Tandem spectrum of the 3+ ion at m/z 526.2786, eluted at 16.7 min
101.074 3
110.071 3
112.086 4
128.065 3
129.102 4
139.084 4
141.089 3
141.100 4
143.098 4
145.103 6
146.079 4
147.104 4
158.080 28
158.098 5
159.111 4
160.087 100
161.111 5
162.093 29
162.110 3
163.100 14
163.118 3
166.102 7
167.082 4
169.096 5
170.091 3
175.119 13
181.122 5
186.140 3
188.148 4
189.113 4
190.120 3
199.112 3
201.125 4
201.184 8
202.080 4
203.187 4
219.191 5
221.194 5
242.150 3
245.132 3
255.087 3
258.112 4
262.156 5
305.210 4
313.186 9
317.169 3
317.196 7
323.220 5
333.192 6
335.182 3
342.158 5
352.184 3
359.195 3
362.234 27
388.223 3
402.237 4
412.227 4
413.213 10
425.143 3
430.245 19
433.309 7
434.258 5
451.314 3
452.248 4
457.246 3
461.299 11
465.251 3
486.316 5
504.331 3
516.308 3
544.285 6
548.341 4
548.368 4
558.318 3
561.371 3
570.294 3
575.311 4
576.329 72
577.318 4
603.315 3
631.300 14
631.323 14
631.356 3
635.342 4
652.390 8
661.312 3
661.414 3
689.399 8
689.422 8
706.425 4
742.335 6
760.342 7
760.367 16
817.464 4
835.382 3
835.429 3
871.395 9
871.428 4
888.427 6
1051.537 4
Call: (+304.21)-GVDLQESNPASR, probability 99%
Modifications: an iTRAQ 8-plex tag on the N-terminus
Calculated mass: 1575.8160 Da
Share of listed intensity explained: 34%
Cleavages seen: 11 of 11
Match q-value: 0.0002
Protein: Ras-related protein Rab-5C (Rab5c, P35278)
Location: 199-210
Taxon: Mus musculus
Precursor neutral mass: 1575.814 Da
Stretches of unproven order: none
Fragment annotation:
ion	m/z
y1	175.119
y2	262.156
y3	333.192
b1	362.234
y4-H2O	412.227
y4-NH3	413.213
y4	430.245
a2	433.309
b2	461.299
y5	544.285
a3	548.341
b3-H2O	558.318
b3	576.329
y6	631.323
b4	689.422
y7-H2O	742.335
y7	760.367
b5	817.464
y8-NH3	871.395
y8	888.427

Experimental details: The sample was taken from Mus musculus. For digestion, trypsin was used. For these measurements the instrument was TripleTOF 5600.